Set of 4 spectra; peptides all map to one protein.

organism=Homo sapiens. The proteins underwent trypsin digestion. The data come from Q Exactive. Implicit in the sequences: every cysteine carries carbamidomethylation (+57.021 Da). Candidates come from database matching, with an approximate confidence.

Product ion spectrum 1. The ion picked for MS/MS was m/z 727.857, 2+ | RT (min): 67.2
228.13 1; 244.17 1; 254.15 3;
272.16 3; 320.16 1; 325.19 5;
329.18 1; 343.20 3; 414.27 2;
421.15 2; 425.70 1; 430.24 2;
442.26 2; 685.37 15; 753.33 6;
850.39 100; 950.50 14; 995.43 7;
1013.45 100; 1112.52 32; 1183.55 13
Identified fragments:
- 430.24: y4
- 753.33: y6
- 850.39: y7
- 425.70: y7(2+)
- 1013.45: y8
- 1112.52: y9
- 1183.55: y10
- 272.16: b3
- 343.20: b4
- 442.26: b5
- 254.15: b3-18
- 325.19: b4-18
- 244.17: a3
- 414.27: a5
- 421.15: int(PYC)
Peptide call: GITAVYPYCPTGR [99%]

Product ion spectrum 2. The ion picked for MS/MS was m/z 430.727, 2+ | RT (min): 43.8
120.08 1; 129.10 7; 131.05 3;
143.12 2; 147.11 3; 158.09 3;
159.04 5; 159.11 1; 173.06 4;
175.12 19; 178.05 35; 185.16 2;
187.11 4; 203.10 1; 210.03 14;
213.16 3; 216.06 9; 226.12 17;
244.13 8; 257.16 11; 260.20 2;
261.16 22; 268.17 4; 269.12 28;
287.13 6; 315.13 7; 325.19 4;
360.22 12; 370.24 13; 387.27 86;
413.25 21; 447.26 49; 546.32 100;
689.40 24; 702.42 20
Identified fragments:
- 147.11: y1
- 261.16: y2
- 360.22: y3
- 447.26: y4
- 546.32: y5
- 702.42: y7
- 159.04: b1
- 216.06: b2
- 315.13: b3
- 129.10: y1-18
- 244.13: y2-17
- 131.05: a1
- 287.13: a3
- 159.11: int(VS-28)
- 187.11: int(VS)
Peptide call: [Carbamyl]-DGVVSVNK [85%]

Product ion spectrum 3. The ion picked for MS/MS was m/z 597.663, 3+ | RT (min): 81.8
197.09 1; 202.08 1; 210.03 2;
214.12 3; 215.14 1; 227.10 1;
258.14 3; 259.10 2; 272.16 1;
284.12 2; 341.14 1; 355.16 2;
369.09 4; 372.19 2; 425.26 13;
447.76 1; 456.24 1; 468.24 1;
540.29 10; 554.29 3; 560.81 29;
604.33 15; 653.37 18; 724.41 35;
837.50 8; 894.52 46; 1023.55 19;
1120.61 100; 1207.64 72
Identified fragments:
- 425.26: y3
- 540.29: y4
- 653.37: y5
- 724.41: y6
- 837.50: y7
- 894.52: y8
- 447.76: y8(2+)
- 1023.55: y9
- 1120.61: y10
- 560.81: y10(2+)
- 1207.64: y11
- 604.33: y11(2+)
- 214.12: b2
- 197.09: b2-17
- 284.12: b3-17
- 341.14: b4-17
- 202.08: int(NS)
- 227.10: int(PE)
- 258.14: int(SGL)
- 259.10: int(NSG)
- 372.19: int(NSGL)
- 468.24: int(PEGLA)
Peptide call: VNSGLISPEGLAIDHIR [99%]

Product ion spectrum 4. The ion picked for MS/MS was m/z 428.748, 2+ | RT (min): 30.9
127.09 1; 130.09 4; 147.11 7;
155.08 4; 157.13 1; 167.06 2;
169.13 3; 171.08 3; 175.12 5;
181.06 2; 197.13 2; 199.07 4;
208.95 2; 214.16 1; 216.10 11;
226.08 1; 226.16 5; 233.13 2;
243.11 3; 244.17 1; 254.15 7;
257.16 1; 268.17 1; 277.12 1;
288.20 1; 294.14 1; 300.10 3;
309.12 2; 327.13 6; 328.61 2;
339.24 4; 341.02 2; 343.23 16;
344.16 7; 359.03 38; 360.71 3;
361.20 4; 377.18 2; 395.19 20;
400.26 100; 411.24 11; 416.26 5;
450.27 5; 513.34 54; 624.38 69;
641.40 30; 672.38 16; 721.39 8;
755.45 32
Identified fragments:
- 147.11: y1
- 343.23: y3
- 400.26: y4
- 513.34: y5
- 641.40: y6
- 755.45: y7
- 216.10: b2
- 344.16: b3
- 130.09: y1-17
- 624.38: y6-17
- 199.07: b2-17
- 327.13: b3-17
- 127.09: int(GP-28)
- 155.08: int(GP)
- 169.13: int(PV-28)
- 197.13: int(PV)
- 243.11: int(NQ)
- 254.15: int(GPV)
- 268.17: int(IGP)
Peptide call: TNQIGPVK [99%]

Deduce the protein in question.
Nidogen-2 (NID2, Q14112).

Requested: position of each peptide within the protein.
TNQIGPVK (745-752), VNSGLISPEGLAIDHIR (1181-1197), DGVVSVNK (1336-1343), GITAVYPYCPTGR (1362-1374).

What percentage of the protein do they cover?
The peptides include 46 of the 1375 residues of the protein (3%).